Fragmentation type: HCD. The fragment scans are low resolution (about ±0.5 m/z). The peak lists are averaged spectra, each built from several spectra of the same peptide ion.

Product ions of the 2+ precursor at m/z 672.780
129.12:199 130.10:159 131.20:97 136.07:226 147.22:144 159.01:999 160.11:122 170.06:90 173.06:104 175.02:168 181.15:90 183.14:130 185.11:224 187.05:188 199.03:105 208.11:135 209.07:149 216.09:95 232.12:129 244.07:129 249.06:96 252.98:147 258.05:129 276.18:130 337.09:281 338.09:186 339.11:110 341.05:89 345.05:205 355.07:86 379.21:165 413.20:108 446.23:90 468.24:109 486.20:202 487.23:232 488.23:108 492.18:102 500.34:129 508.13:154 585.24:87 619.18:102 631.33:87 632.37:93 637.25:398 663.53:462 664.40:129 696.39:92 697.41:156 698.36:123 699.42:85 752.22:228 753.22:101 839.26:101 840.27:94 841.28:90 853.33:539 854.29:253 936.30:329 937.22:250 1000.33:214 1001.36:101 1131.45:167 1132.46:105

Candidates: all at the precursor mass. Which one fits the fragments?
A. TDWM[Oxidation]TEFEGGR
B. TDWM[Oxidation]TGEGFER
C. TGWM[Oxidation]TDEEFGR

Answer: C

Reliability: 99%
Fragment ions: {"175.02": "y1+", "232.12": "y2+", "345.05": "b3+", "379.21": "y3+", "492.18": "b4+", "508.13": "y4+", "619.18": "y5-H2O+", "637.25": "y5+", "663.53": "precursor-H2O++", "752.22": "y6+", "753.22": "y6+ isotope", "853.33": "y7+", "854.29": "y7+ isotope", "1000.33": "y8+", "1001.36": "y8+ isotope"}